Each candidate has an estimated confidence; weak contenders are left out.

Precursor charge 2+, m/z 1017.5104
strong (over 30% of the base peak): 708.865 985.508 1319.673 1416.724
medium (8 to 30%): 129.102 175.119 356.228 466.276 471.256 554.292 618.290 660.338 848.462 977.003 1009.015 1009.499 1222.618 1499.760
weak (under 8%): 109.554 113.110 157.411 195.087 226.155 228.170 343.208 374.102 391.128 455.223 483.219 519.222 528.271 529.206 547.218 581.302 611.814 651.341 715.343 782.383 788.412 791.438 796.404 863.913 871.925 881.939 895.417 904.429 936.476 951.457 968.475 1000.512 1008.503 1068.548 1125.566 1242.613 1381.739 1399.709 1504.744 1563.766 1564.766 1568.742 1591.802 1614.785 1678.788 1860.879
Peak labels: 175.119 y1; 466.276 y3; 581.302 y4; 791.438 y6; 848.462 y7; 1068.548 y9; 1125.566 y10; 1222.618 y11; 611.814 y11++; 1319.673 y12; 660.338 y12++; 1416.724 y13; 708.865 y13++; 1563.766 y14; 782.383 y14++; 1678.788 y15; 228.170 b2; 356.228 b3; 471.256 b4; 618.290 b5; 715.343 b6; 1568.742 b15; 1399.709 y13-NH3; 1499.760 y14-CH4SO; 1614.785 y15-CH4SO; 895.417 y16-NH3++; 554.292 b5-CH4SO; 651.341 b6-CH4SO; 1504.744 b15-CH4SO; 985.508 prec-CH4SO++; 1008.503 prec-H2O++; 391.128 QDM[Oxidation] internal; 519.222 KQDM[Oxidation] internal; 1564.766 y14 isotope
Putative IDs: {"VKQDM[Oxidation]PPPGGYGPIDYKR": 0.99}
Mods: oxidation on M5
Calculated monoisotopic mass: 2033.0040 Da
Precursor error: +1.1 ppm
Share of listed intensity explained: 74%
Bonds covered: 13 of 17
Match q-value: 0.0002
Taxon: Homo sapiens
Measured neutral mass: 2033.006 Da
Stretches of unproven order: V1-K2, G10-Y11, P13-I14, Y16-K17

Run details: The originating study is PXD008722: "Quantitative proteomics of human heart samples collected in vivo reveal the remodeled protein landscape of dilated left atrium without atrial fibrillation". The sample was taken from Homo sapiens. Experimental condition: material: right atrium biopsy; clinical group: mitral valve regurgitation; fraction: 9. Protein digestion was performed with trypsin. The mass spectrometer used was Q Exactive, with HCD as the fragmentation method.